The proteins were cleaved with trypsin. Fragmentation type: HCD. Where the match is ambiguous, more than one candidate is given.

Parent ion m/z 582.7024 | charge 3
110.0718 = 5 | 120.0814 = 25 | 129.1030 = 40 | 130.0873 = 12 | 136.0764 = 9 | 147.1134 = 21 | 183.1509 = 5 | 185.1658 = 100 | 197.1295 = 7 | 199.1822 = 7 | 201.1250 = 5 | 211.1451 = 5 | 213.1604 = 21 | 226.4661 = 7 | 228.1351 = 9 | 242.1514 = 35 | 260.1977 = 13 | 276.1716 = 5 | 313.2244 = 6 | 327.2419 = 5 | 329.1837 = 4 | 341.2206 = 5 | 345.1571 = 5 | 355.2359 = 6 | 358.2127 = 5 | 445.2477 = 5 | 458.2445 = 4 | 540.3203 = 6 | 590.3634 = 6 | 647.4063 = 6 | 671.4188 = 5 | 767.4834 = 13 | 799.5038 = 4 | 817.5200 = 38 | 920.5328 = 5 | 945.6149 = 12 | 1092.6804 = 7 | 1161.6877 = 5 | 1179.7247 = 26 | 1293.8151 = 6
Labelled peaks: {"y1": 147.1134, "y2": 260.1977, "y7": 817.5200, "y8": 945.6149, "y9": 1092.6804, "y10": 1179.7247, "y10++": 590.3634, "y14++": 767.4834, "b2": 213.1604, "b4": 341.2206, "y1-H2O": 129.1030, "y1-NH3": 130.0873, "y7-H2O": 799.5038, "a2": 185.1658, "a4": 313.2244, "internal PL-CO": 183.1509, "internal IS": 201.1250, "internal PL": 211.1451, "internal VGA": 228.1351, "internal GAL": 242.1514, "internal FK": 276.1716, "internal GALI": 355.2359, "internal PLF": 358.2127, "internal PLFS": 445.2477, "internal PLFSIL": 671.4188, "immonium F": 120.0814}
Putative peptide: LVGALISFKPLFSILK
Reliability: 0.99
Other contenders: none found
Chemical formula: C87H144N18O19 | Theoretical neutral mass: 1745.0855 Da | Share of listed intensity explained: 84% | Bond coverage: 8 of 15 | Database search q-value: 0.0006